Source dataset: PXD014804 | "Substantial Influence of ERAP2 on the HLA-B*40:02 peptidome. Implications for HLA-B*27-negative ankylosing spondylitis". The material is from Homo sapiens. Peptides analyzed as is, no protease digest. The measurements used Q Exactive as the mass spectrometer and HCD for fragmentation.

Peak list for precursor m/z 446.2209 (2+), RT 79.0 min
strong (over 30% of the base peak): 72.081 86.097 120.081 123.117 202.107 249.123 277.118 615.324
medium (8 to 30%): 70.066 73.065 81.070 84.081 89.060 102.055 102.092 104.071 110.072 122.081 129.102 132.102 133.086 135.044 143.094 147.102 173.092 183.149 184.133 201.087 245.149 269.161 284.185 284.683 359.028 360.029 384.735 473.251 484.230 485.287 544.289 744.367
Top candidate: FEAAGFHL (confident, 99%)
Calculated monoisotopic mass: 890.4287 Da
Mass error: -1.6 ppm
Share of listed intensity explained: 50%
Bond coverage: 6 of 7
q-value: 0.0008
Neutral mass: 890.427 Da
Fragment ions:
132.102,y1
269.161,y2
473.251,y4
544.289,y5
615.324,y6
744.367,y7
277.118,b2
249.123,a2
173.092,int. EA-CO
201.087,int. EA
86.097,imm. L/I
102.055,imm. E
110.072,imm. H
120.081,imm. F